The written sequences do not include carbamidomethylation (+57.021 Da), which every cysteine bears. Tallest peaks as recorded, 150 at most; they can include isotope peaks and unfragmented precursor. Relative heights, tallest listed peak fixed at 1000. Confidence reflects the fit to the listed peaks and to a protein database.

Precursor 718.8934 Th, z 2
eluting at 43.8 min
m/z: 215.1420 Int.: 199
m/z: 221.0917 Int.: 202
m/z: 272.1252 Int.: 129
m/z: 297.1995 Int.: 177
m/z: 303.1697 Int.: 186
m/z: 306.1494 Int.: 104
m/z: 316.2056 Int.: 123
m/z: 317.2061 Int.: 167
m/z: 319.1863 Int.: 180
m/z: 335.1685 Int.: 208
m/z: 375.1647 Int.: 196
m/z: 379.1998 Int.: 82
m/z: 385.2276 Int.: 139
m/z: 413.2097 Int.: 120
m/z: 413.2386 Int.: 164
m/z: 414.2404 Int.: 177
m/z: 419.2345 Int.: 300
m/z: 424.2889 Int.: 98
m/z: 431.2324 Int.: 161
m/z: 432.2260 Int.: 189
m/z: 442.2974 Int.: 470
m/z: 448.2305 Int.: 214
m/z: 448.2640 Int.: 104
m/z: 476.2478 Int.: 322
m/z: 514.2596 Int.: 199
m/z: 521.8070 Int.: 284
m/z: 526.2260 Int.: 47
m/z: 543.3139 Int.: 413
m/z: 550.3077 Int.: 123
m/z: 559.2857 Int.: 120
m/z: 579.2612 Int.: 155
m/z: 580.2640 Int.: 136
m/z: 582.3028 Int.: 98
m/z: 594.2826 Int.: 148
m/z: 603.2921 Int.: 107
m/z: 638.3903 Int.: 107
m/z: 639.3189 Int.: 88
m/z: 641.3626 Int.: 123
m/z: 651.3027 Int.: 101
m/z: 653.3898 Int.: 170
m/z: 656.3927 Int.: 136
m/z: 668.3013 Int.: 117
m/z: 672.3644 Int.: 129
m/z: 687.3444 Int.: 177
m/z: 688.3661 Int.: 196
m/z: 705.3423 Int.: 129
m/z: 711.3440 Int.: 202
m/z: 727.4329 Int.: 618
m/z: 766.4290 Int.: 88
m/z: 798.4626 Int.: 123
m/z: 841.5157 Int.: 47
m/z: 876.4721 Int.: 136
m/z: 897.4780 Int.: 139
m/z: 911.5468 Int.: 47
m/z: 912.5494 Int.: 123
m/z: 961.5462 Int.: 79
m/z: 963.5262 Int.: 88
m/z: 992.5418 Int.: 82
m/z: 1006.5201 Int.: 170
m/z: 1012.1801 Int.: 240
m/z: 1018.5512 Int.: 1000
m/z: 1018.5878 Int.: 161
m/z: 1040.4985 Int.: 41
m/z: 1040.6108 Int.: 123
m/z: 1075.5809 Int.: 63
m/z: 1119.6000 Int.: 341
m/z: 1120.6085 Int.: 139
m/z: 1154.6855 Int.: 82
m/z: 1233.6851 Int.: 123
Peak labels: y5 = 543.3139; y6 = 656.3927; y7 = 727.4329; y8 = 798.4626; y9 = 961.5462; y10 = 1018.5512; y11 = 1119.6000; b4 = 419.2345; b5 = 476.2478; b6 = 639.3189; y4-NH3 = 413.2097; y6-H2O = 638.3903; b9-H2O = 876.4721; internal ALLD = 413.2386; y11 isotope = 1120.6085
Proposed peptide: GFITGYAALLDPAK (confidence 0.99)
Modified residues: none
Molecular formula: C68H105N15O19
Mass error: +0.8 ppm
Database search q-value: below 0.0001
Protein: Leucine-responsive regulatory family protein PutR (putR, A0A0H3C6G2)
Residues: 50-63
Neutral mass: 1435.772 Da

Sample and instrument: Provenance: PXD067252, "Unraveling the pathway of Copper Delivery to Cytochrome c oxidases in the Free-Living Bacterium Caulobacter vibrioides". Sample species: Caulobacter vibrioides NA1000. Recorded for this sample: strain: NA1000; material: whole cells. Digestion: trypsin. MS/MS acquired on timsTOF Pro.